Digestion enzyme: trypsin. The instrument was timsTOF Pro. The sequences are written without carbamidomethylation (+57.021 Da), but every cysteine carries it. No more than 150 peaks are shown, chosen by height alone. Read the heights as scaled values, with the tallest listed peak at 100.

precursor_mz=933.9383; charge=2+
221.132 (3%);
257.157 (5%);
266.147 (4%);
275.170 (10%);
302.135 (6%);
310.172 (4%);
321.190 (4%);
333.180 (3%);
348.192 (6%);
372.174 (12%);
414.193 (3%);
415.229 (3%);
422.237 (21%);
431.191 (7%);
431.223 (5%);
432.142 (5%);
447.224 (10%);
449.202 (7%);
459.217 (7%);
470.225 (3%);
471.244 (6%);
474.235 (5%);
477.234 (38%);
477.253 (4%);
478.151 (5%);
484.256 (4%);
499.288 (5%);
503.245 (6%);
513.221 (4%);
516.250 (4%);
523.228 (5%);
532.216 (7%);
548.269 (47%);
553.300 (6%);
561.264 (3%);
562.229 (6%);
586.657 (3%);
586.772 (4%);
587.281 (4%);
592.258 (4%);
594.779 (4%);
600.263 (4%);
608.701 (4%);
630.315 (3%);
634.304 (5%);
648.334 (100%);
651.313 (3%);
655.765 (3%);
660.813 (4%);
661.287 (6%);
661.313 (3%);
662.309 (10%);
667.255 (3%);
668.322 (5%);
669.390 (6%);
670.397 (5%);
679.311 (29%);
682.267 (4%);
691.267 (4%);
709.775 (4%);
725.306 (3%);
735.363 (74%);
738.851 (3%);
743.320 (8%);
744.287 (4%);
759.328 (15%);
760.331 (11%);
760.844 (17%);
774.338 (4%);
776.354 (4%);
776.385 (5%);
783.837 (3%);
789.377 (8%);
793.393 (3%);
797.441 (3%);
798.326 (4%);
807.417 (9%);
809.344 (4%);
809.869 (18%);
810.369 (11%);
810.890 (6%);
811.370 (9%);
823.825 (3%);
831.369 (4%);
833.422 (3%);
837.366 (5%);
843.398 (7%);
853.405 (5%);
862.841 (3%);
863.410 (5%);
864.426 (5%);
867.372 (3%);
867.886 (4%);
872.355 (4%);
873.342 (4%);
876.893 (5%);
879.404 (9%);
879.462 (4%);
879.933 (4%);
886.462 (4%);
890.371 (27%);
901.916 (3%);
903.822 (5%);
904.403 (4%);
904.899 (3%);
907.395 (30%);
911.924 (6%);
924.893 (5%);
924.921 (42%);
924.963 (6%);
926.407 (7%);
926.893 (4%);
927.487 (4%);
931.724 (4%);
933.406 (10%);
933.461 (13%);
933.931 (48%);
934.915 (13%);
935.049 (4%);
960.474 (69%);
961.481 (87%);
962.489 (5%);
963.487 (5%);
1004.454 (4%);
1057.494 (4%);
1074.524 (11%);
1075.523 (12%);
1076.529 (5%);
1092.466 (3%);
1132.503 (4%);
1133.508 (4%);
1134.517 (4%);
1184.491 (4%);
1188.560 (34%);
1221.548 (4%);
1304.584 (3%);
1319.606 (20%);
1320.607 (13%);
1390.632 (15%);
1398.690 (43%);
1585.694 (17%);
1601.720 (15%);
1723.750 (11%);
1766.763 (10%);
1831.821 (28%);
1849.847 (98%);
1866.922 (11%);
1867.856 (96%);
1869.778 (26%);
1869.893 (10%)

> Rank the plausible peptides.
TFVEAMNNPQSPEFQK
Confidence: 99%
Alternative assignments: -

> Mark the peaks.
m/z 648.334: y5
m/z 735.363: y6
m/z 960.474: y8
m/z 933.931: precursor^2
m/z 548.269: b5
m/z 924.921: precursor-H2O^2
m/z 477.234: b4
m/z 1188.560: y10
m/z 907.395: b8
m/z 679.311: b6
m/z 890.371: b8-NH3
m/z 422.237: y3
m/z 1319.606: y11
m/z 809.869: y14^2
m/z 1601.720: y14-NH3
m/z 1390.632: y12
m/z 1320.607: y11 isotope
m/z 1075.523: y9 isotope
m/z 810.369: y14^2 isotope
m/z 1074.524: y9
m/z 275.170: y2
m/z 447.224: FVEA internal
m/z 879.404: a8
m/z 431.191: VEAM internal
m/z 459.217: b4-H2O
m/z 348.192: b3
m/z 257.157: y2-H2O
m/z 863.410: y7
m/z 1076.529: y9 2nd isotope
m/z 1057.494: y9-NH3
m/z 1004.454: b9
m/z 1133.508: b10 isotope
m/z 1134.517: b10 2nd isotope
m/z 1132.503: b10
m/z 594.779: y10^2
m/z 651.313: a6
m/z 221.132: a2
m/z 630.315: y5-H2O

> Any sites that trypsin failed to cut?
Zero.

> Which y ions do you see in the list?
y2, y3, y5, y6, y7, y8, y9, y10, y11, y12 and y14.